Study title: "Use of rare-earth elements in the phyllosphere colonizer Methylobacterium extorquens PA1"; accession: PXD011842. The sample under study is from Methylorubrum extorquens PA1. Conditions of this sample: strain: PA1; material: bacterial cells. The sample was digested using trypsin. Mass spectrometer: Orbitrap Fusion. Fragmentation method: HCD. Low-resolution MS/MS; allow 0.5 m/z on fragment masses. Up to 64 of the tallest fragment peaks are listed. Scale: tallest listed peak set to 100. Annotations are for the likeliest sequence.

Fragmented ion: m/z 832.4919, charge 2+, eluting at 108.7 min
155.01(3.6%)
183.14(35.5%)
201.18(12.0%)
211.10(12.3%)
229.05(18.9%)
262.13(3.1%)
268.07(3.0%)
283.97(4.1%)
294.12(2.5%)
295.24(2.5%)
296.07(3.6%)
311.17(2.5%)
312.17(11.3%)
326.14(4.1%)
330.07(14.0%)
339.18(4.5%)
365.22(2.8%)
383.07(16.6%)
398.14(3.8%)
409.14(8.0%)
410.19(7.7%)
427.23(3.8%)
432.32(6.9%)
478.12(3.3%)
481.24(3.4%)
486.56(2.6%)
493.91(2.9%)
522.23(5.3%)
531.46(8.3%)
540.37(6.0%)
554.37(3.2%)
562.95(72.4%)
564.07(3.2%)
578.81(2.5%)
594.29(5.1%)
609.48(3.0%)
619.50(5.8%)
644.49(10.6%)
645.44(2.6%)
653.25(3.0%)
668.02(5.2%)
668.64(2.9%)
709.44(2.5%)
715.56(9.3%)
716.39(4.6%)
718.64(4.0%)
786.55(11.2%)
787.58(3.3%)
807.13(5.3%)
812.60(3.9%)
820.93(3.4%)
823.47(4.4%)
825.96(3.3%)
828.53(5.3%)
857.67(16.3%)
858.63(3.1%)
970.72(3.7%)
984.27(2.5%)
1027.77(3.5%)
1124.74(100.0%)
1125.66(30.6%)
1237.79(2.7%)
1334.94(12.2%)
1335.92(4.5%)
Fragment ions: 201.18 [a2]; 211.10 [b2-H2O]; 229.05 [b2]; 262.13 [y2]; 312.17 [b3-H2O]; 330.07 [b3]; 409.14 [b4-H2O]; 427.23 [b4]; 432.32 [y4]; 522.23 [b5-H2O]; 531.46 [y5]; 540.37 [b5]; 562.95 [y12++]; 609.48 [a6]; 644.49 [y6]; 645.44 [y6 iso1]; 668.02 [y14++]; 715.56 [y7]; 716.39 [y7 iso1]; 718.64 [y15++]; 786.55 [y8]; 787.58 [y8 iso1]; 857.67 [y9]; 858.63 [y9 iso1]; 970.72 [y10]; 1027.77 [y11]; 1124.74 [y12]; 1125.66 [y12 iso1]; 1237.79 [y13]; 1334.94 [y14]; 1335.92 [y14 iso1]
Leading candidate: DLTPIPGIAAAIVGLSR
Chance of being right: 99%
Mods: none
Chemical formula: C75H130N20O22
Monoisotopic mass: 1662.9669 Da
Matched intensity: 71%
Bond coverage: 13 of 16
Precursor neutral mass: 1662.969 Da